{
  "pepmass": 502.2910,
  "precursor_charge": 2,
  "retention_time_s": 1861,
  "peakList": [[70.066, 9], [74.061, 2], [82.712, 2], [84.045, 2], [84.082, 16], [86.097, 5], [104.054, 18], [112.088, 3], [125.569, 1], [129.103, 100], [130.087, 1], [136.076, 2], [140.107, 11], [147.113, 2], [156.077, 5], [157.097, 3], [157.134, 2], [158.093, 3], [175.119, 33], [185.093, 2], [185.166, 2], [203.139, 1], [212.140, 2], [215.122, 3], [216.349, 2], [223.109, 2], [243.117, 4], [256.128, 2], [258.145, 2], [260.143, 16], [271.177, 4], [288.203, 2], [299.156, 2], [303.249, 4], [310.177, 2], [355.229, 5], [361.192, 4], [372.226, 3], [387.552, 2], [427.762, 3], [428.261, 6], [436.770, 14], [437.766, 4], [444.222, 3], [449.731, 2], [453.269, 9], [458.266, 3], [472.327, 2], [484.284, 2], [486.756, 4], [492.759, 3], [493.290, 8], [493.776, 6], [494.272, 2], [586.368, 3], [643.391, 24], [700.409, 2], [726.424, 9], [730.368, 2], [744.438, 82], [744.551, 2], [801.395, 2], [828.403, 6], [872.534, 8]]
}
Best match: MKTGNK[Propionyl]IR, 0.90
Modified residues: propionylation on K6
Chemical formula: C42H78N14O12S
Calculated monoisotopic mass: 1002.5644 Da
Share of listed intensity explained: 55%
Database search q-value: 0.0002
Measured neutral mass: 1002.567 Da
Order taken from the database: none
Peak assignments: 74.06 imm. T, 84.08 imm. K-NH3, 86.10 imm. L/I, 104.05 imm. M, 112.09 imm. R-NH3, 158.09 y1-NH3, 175.12 y1, 243.12 b2-NH3, 260.14 b2, 271.18 y2-NH3, 288.20 y2, 361.19 b3, 427.76 y7-H2O++, 428.26 y7-NH3++, 436.77 y7++, 472.33 y3, 493.29 p-H2O++, 493.78 p-NH3++, 586.37 y4, 643.39 y5, 726.42 y6-H2O, 744.44 y6, 872.53 y7

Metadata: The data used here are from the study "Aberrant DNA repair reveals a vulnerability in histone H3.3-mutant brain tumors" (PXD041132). Species: Homo sapiens. The peptides result from digestion with trypsin. Instrument used: Q Exactive HF. Fragmentation used: HCD.